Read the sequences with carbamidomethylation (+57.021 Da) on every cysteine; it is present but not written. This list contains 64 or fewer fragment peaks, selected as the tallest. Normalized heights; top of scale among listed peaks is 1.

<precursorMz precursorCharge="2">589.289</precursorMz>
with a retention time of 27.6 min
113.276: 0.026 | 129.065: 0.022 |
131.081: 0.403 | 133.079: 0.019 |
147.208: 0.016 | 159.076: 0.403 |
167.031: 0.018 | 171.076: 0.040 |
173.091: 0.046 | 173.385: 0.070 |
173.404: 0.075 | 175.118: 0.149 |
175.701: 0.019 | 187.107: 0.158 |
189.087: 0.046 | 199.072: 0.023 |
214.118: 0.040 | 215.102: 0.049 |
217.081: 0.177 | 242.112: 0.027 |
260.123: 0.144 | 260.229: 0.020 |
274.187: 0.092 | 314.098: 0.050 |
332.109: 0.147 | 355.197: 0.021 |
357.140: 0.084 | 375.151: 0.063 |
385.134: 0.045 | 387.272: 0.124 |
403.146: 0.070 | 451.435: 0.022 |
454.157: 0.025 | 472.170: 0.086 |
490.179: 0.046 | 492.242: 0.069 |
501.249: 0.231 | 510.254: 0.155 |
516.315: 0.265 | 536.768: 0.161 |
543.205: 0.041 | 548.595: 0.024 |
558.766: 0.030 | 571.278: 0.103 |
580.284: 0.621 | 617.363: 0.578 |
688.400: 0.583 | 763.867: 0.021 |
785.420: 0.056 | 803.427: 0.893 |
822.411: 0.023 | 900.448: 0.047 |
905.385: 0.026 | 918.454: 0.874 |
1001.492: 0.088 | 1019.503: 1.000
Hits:
  SATDN[Deamidated]ATELVR, secure
Modifications: deamidation on N5
Formula: C47H80N14O21
Bond coverage: 9 of 10
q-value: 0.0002
From protein: ATP synthase gamma chain (atpG, A0A0D8FW94)
Protein's organism: Ferrimicrobium acidiphilum
Observed mass: 1176.563 Da
Order not fixed by the main ion series: S1-A2
Fragment ions: y_1 = 175.118, y_2 = 274.187, y_3 = 387.272, y_4 = 516.315, y_5 = 617.363, y_6 = 688.400, y_7 = 803.427, y_8 = 918.454, y_9 = 1019.503, y_9²⁺ = 510.254, b_2 = 159.076, b_3 = 260.123, b_4 = 375.151, b_5 = 490.179, y_7-H2O = 785.420, y_8-H2O = 900.448, y_9-H2O = 1001.492, y_9-H2O²⁺ = 501.249, y_10-H2O²⁺ = 536.768, b_3-H2O = 242.112, b_4-H2O = 357.140, b_5-H2O = 472.170, b_6-H2O = 543.205, a_2 = 131.081, precursor-H2O²⁺ = 580.284, int(AT) = 173.091, int(TD-CO) = 189.087, int(TD-H2O) = 199.072, int(TD) = 217.081, int(TDN[Deamidated]-H2O) = 314.098, int(TDN[Deamidated]) = 332.109, int(ATDN[Deamidated]) = 403.146

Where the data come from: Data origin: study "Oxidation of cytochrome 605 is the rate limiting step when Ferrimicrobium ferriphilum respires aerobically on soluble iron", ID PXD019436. Species of origin: Ferrimicrobium acidiphilum DSM 19497. Recorded for this sample: run type: fraction series; strain: DSM 19497; material: cells; fraction: basic reverse phase fraction 02. Protein digestion was performed with trypsin. Measured on Orbitrap Fusion (HCD).